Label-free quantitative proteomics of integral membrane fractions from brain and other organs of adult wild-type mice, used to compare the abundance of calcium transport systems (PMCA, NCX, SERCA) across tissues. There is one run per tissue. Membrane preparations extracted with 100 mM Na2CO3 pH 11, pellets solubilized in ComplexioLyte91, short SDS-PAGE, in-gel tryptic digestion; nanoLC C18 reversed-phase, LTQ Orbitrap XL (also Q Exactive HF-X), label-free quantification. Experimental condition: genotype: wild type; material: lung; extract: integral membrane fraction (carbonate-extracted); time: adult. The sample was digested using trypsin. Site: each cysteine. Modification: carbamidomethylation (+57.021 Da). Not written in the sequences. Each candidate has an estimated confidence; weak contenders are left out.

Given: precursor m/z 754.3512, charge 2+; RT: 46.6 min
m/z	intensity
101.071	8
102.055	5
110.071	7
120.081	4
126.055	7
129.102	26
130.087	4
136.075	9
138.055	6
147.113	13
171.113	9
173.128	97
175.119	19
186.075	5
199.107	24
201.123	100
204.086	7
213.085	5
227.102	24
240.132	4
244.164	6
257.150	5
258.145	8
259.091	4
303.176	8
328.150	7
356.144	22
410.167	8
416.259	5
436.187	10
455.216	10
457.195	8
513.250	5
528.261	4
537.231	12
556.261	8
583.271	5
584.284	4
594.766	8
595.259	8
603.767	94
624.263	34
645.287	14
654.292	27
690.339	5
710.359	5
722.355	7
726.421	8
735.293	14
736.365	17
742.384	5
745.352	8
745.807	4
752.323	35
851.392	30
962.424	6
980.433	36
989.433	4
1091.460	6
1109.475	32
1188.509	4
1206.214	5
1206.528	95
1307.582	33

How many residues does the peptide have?
13 residues long.

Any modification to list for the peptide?
No modifications to list.

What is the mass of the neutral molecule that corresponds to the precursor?
Evaluating 2 × (m/z − 1.00728) gives 1506.688 Da.

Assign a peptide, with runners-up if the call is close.
TVTPEEVQSTCEK - 99%

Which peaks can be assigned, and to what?
imm. Q = 101.07, imm. E = 102.06, y1-H2O = 129.10, y1-NH3 = 130.09, y1 = 147.11, int(TP-CO) = 171.11, a2 = 173.13, int(TP) = 199.11, b2 = 201.12, int(PE) = 227.10, y2-H2O = 258.15, int(EE) = 259.09, int(TPE) = 328.15, int(PEE) = 356.14, y3 = 436.19, int(PEEV) = 455.22, int(TPEE) = 457.20, b5 = 528.26, y4 = 537.23, int(PEEVQ) = 583.27, y10-H2O++ = 594.77, y10-NH3++ = 595.26, y10++ = 603.77, y5 = 624.26, y11-H2O++ = 645.29, y11++ = 654.29, y6-NH3 = 735.29, y6 = 752.32, y7 = 851.39, y8-H2O = 962.42, y8 = 980.43, y9-H2O = 1091.46, y9 = 1109.48, y10-H2O = 1188.51, y10 = 1206.53, y11 = 1307.58

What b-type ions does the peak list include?
b2 and b5.

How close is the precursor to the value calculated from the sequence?
The deviation from the calculated m/z of 754.3509 is +0.4 ppm.

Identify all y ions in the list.
y1, y3, y4, y5, y6, y7, y8, y9, y10 and y11.